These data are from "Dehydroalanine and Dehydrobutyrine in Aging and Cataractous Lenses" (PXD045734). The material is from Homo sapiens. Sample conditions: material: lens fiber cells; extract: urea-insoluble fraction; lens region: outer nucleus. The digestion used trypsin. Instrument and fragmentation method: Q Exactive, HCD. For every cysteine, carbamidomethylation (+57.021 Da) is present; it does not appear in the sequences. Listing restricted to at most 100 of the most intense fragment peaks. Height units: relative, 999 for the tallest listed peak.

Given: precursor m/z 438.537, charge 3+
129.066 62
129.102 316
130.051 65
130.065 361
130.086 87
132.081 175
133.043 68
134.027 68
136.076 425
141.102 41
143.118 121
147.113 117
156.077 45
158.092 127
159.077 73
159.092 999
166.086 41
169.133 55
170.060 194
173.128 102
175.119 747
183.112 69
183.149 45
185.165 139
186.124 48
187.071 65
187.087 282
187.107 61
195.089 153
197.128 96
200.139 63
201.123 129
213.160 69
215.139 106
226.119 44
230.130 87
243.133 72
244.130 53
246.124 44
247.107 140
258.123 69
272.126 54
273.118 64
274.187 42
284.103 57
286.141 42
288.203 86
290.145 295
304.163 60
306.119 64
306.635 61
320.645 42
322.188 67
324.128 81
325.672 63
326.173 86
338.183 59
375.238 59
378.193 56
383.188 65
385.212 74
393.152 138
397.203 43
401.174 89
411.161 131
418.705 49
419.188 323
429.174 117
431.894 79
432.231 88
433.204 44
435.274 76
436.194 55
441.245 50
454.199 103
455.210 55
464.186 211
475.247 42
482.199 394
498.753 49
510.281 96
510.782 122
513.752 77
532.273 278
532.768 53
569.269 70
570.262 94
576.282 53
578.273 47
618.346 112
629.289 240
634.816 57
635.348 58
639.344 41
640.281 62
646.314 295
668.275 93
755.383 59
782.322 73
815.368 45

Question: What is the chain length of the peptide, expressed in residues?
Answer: Length: 11 residues.

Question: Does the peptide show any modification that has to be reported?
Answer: Affirmative: deamidation on N10.

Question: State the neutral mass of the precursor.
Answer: Take the m/z, subtract 1.00728, multiply what remains by 3, and you get 1312.589 Da.

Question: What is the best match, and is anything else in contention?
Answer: HGESAWNLEN[+0.9840]R
Posterior probability: 99%
Alternatives: none

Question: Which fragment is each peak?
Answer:
158.092: y1-NH3
159.077: int SA
159.092: immonium W
175.119: y1
187.071: int GE
195.089: b2
215.139: int LE-CO
243.133: int LE
258.123: y4-NH3²⁺
273.118: y2-NH3
290.145: y2
306.119: b3-H2O
324.128: b3
393.152: b4-H2O
401.174: y3-H2O
411.161: b4
419.188: y3
464.186: b5-H2O
482.199: b5
532.273: y4
629.289: y5-NH3
640.281: a6
646.314: y5
668.275: b6
782.322: b7
815.368: y6-NH3

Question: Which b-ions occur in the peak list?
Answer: b2, b3, b4, b5, b6 and b7.

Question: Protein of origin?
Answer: Phosphoglycerate mutase 1 (PGAM1, P18669), residues 11 to 21.

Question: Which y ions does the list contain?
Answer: y1, y2, y3, y4 and y5.

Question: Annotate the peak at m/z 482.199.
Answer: The annotation at m/z 482.199 is b5, which stands for the first 5 residues (HGESA), charge 1+.